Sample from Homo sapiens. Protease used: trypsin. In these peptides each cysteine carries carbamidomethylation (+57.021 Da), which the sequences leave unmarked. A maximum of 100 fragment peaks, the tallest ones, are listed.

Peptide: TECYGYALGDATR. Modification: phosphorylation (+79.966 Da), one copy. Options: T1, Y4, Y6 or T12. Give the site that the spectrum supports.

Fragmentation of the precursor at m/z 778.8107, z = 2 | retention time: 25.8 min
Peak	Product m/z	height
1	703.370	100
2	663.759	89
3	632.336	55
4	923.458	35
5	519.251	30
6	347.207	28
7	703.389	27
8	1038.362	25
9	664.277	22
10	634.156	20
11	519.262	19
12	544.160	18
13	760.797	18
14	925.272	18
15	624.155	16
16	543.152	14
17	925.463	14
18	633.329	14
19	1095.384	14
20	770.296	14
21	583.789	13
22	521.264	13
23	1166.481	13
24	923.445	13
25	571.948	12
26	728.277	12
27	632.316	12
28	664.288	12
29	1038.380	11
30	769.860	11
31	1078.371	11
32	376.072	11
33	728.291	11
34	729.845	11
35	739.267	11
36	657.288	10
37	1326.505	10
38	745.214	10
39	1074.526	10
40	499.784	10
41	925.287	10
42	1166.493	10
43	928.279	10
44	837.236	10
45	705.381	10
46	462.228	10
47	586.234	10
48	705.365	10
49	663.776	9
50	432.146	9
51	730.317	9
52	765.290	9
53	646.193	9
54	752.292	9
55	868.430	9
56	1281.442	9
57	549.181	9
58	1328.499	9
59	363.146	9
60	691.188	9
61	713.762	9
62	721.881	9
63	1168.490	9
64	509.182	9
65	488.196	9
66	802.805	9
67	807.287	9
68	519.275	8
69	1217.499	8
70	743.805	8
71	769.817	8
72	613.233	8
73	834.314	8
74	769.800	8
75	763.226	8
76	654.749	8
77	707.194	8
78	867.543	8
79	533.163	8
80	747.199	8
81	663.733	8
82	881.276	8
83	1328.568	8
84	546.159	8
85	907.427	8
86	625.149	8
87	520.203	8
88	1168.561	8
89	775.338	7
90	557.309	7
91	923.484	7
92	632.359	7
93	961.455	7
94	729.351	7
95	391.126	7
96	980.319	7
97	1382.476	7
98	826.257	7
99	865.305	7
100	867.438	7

When tested against b4 at 634.156, b5 at 691.188 and y9 at 923.458, the placement at Y4 holds and the placement at Y6 does not. Evidence: y11++ at 663.759, y12++ at 728.291 and y11 at 1326.505. Fits Y4. Does not fit T1. It is Y4, and not T12, that fits y6 at 632.336, y7 at 703.370 and y9 at 923.458. Site assignment: Y4 (TECY[Phospho]GYALGDATR).

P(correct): 99%
Ion assignments: y3 = 347.207, b3 = 391.126, y4 = 462.228, y5 = 519.251, int. CY[Phospho]GY = 624.155, y6 = 632.336, b4 = 634.156, y11-H2O++ = 654.749, y11++ = 663.759, b5 = 691.188, y7 = 703.370, y12++ = 728.291, prec-H2O++ = 769.800, prec-NH3++ = 770.296, y9 = 923.458, b7 = 925.287, b8 = 1038.362, b9 = 1095.384, y10 = 1166.493, b11 = 1281.442, y11 = 1326.505, b12 = 1382.476